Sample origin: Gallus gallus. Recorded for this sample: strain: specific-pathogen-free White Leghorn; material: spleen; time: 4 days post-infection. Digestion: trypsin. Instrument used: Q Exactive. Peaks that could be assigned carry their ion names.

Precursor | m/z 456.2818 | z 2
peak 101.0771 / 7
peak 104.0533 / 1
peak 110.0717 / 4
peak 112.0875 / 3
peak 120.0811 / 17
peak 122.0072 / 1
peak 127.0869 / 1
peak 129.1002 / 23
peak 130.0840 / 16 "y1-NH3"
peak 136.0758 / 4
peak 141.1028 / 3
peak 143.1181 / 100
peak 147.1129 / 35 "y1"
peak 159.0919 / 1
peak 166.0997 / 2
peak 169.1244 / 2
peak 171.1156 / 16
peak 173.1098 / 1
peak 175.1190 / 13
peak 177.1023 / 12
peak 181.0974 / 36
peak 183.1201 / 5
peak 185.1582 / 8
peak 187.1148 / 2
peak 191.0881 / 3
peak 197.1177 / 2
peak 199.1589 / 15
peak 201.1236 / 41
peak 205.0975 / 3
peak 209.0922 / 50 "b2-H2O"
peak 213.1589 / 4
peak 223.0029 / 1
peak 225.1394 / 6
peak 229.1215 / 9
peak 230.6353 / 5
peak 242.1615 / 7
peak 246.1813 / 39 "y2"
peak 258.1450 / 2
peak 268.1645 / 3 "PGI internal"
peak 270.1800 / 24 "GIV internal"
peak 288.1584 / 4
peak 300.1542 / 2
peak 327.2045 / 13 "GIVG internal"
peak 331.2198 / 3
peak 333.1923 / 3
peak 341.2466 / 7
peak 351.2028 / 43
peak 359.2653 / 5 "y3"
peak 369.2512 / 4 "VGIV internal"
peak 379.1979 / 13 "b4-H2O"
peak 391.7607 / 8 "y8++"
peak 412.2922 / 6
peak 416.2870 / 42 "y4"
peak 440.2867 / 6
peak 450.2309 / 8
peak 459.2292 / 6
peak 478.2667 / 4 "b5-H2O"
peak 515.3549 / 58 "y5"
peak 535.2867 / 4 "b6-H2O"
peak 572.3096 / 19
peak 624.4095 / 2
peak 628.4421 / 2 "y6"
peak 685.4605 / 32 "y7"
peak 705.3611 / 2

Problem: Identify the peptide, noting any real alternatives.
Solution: {"EPGIVGIVK": "very high, 99%"}

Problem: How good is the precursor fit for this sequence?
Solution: Calculation gives m/z 456.2817, hence an error of +0.3 ppm.

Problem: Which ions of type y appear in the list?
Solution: y1, y2, y3, y4, y5, y6, y7 and y8.

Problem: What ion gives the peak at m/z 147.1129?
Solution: For m/z 147.1129, the assignment is y1: the last residue (K), charge 1+.